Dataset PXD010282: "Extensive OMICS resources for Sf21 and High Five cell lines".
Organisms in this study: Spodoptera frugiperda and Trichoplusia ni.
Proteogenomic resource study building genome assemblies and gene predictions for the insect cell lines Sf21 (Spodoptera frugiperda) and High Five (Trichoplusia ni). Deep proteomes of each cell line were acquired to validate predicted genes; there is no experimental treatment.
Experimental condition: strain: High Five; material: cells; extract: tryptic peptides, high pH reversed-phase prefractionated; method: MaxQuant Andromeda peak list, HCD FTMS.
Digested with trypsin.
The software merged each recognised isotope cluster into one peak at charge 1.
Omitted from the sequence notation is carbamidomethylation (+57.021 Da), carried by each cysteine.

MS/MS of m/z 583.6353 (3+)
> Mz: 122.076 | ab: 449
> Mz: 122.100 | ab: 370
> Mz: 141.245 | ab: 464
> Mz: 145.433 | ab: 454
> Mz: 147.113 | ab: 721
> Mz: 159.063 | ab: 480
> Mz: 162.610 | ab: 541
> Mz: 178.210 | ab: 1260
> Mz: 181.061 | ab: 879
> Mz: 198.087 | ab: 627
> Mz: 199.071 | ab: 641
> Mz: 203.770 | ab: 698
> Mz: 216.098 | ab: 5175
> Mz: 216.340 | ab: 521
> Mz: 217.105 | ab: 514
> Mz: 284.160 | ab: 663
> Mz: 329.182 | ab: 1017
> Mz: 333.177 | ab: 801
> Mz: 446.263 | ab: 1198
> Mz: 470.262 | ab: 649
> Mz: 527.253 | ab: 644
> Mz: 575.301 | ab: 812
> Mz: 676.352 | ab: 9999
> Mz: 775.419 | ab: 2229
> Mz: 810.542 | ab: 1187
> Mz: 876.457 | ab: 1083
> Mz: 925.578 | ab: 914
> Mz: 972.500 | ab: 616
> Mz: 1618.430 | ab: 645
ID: SQLSELTNTVTELGEK
Posterior probability: 0.99
PTMs: none; Elemental formula: C73H125N19O30; Matched intensity: 71%; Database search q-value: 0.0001; Taxon: Trichoplusia ni; Precursor neutral mass: 1747.884 Da; Order taken from the database: S1-Q2, S4-N8, G14-E15
Peak labels: y(1) 147.113 | b(2)-H2O 198.087 | b(2)-NH3 199.071 | b(2) 216.098 | b(3) 329.182 | y(3) 333.177 | y(4) 446.263 | b(5)-H2O 527.253 | y(5) 575.301 | y(6) 676.352 | y(7) 775.419 | y(8) 876.457 | y(9)-H2O 972.500